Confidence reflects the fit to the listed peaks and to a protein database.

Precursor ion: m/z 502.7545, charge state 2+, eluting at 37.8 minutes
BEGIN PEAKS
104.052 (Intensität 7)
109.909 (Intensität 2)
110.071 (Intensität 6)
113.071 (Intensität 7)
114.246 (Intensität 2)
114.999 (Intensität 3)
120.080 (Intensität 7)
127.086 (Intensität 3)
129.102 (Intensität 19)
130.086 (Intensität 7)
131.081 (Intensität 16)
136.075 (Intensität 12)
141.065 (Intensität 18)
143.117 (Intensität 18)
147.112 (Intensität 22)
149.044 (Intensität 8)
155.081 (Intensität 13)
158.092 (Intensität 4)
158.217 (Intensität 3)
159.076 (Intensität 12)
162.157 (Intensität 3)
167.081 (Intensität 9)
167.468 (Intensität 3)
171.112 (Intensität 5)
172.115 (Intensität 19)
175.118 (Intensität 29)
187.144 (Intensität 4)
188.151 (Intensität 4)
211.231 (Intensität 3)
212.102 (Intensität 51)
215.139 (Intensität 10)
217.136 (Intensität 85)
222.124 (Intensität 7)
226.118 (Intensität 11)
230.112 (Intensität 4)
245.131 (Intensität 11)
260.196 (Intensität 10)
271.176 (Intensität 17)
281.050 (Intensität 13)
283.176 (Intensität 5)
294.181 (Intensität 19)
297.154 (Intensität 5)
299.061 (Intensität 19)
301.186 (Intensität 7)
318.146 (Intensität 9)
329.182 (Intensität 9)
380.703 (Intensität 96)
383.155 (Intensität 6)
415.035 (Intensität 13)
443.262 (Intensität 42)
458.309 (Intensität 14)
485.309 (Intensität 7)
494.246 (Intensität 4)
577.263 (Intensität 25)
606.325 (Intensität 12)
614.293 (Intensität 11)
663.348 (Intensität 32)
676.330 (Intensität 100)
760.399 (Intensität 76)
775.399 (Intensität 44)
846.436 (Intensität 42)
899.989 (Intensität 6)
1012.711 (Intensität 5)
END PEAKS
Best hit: GTAVVN[Ammonia-loss]GEFK (likely)
Neutral mass: 1003.494 Da
Fragment ions:
* 147.112 = y1
* 294.181 = y2
* 577.263 = y5
* 676.330 = y6
* 775.399 = y7
* 846.436 = y8
* 159.076 = b2
* 230.112 = b3
* 329.182 = b4
* 129.102 = y1-H2O
* 130.086 = y1-NH3
* 141.065 = b2-H2O
* 212.102 = b3-H2O
* 131.081 = a2
* 301.186 = a4
* 494.246 = precursor-NH3++
* 383.155 = internal VN[Ammonia-loss]GE
* 120.080 = imm(F)

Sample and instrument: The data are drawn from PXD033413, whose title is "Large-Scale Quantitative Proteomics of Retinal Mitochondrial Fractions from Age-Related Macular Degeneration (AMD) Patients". This one is from Homo sapiens. Sample conditions: material: retinal pigment epithelium, organelle-enriched fraction; clinical group: early AMD (Minnesota Grading System stage 2). For digestion, trypsin was used. Spectrometer: Orbitrap Fusion Lumos.